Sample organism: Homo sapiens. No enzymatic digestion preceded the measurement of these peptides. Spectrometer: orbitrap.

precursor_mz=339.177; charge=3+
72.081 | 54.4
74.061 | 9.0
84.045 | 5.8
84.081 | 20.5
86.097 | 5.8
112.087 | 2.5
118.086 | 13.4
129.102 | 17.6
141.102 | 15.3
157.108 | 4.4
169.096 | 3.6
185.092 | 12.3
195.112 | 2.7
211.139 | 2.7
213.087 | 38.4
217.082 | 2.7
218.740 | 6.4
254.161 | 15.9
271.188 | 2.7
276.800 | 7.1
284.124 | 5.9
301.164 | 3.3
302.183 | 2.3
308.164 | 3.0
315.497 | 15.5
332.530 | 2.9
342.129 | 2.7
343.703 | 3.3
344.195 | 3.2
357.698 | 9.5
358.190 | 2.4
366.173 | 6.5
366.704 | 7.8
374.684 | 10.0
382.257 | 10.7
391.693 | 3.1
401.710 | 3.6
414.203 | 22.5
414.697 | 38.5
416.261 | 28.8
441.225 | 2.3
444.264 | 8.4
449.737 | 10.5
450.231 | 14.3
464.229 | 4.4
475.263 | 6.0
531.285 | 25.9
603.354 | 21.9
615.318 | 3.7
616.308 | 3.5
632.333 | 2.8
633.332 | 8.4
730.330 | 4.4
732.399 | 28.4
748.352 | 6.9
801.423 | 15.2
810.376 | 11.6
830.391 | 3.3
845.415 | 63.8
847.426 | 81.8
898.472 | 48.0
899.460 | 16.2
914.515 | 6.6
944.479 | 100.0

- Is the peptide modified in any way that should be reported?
  Negative.

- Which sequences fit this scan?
  1. APDEKRSNV - 99%

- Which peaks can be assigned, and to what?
  y8 (944.479) | y7 (847.426) | V immonium (72.081) | y6 (732.399) | y5 (603.354) | K-NH3 immonium (84.081) | y8^3+ (315.497) | a2 (141.102) | y1 (118.086) | y6-H2O^2+ (357.698) | y6^2+ (366.704) | y4 (475.263) | b3 (284.124) | E-H2O immonium (84.045) | y8-NH3^2+ (464.229) | b2 (169.096) | y7-NH3 (830.391) | internal-PDE (342.129) | R-NH3 immonium (112.087) | y6-NH3^2+ (358.190) | y5^2+ (302.183)